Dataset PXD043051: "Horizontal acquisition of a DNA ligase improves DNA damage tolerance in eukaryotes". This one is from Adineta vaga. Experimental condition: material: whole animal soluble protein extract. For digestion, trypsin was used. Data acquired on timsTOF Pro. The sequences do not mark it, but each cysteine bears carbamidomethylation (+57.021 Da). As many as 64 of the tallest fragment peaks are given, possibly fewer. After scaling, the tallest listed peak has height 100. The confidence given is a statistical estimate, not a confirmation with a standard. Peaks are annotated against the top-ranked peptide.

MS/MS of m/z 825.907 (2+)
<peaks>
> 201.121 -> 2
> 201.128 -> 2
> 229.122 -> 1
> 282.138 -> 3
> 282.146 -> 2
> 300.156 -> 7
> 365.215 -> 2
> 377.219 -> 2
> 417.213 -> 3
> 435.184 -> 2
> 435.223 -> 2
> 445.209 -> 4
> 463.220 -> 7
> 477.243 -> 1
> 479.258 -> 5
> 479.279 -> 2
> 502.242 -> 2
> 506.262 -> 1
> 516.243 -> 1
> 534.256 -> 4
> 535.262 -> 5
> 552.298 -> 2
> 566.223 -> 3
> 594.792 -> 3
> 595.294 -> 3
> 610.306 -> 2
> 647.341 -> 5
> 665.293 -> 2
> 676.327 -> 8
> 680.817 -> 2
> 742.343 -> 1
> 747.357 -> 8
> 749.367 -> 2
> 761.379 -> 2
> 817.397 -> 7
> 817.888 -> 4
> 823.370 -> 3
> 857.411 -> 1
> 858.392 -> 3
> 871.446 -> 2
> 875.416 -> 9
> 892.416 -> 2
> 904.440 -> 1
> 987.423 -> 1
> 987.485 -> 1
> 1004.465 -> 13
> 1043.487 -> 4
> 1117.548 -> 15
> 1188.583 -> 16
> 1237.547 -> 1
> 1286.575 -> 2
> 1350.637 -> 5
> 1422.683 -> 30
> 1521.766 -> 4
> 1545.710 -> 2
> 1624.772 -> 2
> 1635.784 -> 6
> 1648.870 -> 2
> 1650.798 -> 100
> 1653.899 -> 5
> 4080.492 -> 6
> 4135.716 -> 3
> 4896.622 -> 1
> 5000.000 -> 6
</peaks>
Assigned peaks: {"y3 +AFK": 365.215, "y4 +N": 479.258, "y5 +M": 610.306, "y6 +H": 747.357, "y7 +Q": 875.416, "y8 +E": 1004.465, "y9 +I": 1117.548, "y10 +A": 1188.583, "y10^2": 594.792, "y11^2 +Y": 676.327, "y12 +A": 1422.683, "y13 +V": 1521.766, "y13^2": 761.379, "b2 +EV": 229.122, "b3 +A": 300.156, "b4 +Y": 463.220, "b5 +A": 534.256, "b6 +I": 647.341, "b8 +EQ": 904.440, "b11 +HMN": 1286.575, "y7-NH3": 858.392, "y8-NH3": 987.423, "b3-H2O": 282.146, "b4-H2O": 445.209, "b5-H2O": 516.243, "a2": 201.121, "a4": 435.223, "a5": 506.262, "parent-NH3^2": 817.397, "parent": 1650.798, "y10^2 isotope": 595.294}
Best candidate: EVAYAIEQHMNAFK 99%
PTMs: none | Calculated mass: 1649.7872 Da | Neutral mass: 1649.799 Da